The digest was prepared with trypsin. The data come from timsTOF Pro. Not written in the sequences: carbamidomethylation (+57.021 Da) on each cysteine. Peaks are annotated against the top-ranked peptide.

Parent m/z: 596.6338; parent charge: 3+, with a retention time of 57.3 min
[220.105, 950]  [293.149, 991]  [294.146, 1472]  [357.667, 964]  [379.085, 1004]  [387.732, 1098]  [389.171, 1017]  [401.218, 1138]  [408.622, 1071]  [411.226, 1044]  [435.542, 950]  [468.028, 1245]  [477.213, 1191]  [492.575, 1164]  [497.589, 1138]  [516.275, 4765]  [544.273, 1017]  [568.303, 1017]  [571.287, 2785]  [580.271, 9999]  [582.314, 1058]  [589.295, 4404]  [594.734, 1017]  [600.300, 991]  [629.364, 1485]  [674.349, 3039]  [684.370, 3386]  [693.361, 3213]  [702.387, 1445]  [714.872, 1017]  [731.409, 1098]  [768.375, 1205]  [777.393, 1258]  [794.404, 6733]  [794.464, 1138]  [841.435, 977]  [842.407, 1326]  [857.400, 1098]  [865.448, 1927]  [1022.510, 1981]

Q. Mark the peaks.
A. y2+ (294.15), y5-CH4SO+ (516.28), y10-CH4SO++ (568.30), b5-H2O+ (571.29), y5+ (580.27), b5+ (589.30), y10++ (600.30), b6-H2O+ (684.37), y6+ (693.36), b6+ (702.39), y7-NH3+ (777.39), y7+ (794.40), b7+ (865.45), y9-CH4SO+ (1022.51)

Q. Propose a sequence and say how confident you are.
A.
1. EKLM[Oxidation]ALYETISQAM[Oxidation]K: firm, 99%